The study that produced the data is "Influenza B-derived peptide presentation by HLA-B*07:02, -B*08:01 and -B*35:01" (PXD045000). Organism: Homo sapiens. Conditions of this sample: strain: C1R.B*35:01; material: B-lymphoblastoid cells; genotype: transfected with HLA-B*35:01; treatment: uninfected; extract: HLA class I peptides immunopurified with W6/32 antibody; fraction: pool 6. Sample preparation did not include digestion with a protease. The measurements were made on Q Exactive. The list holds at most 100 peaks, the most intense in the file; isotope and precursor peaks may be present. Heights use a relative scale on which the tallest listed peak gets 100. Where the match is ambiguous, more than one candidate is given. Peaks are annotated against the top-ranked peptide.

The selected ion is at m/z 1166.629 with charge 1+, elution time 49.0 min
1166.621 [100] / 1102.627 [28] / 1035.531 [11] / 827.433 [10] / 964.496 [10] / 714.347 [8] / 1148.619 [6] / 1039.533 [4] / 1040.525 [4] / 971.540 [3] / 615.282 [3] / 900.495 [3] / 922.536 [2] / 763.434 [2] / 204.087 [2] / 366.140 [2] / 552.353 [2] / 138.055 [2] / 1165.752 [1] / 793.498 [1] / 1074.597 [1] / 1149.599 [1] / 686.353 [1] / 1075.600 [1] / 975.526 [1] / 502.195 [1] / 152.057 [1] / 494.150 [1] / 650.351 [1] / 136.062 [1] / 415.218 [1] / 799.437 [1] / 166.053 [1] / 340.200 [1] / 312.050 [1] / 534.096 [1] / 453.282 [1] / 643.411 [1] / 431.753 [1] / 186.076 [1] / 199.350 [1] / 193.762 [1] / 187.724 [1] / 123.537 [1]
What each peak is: y3+ (340.20), y4+ (453.28), b4+ (502.20), y5+ (552.35), b5+ (615.28), b6-CH4SO+ (650.35), a6+ (686.35), b6+ (714.35), b7-CH4SO+ (763.43), y7+ (793.50), a7+ (799.44), b7+ (827.43), b8-CH4SO+ (900.50), y8+ (922.54), b8+ (964.50), b9+ (1035.53), parent-CH4SO+ (1102.63), parent-H2O+ (1148.62), parent-NH3+ (1149.60), parent+ (1166.62)
Proposed sequence: M[Oxidation]PEQIVIHAL
Conf.: 99%
Other contenders: none close
Chemical formula: C52H87N13O15S; Explained intensity: 86%; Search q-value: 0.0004; Source protein: Cohesin subunit SA-2 (STAG2, Q8N3U4); Protein positions: 725-734; Species: Homo sapiens; Measured neutral mass: 1165.622 Da; Order not fixed by the main ion series: M1-P2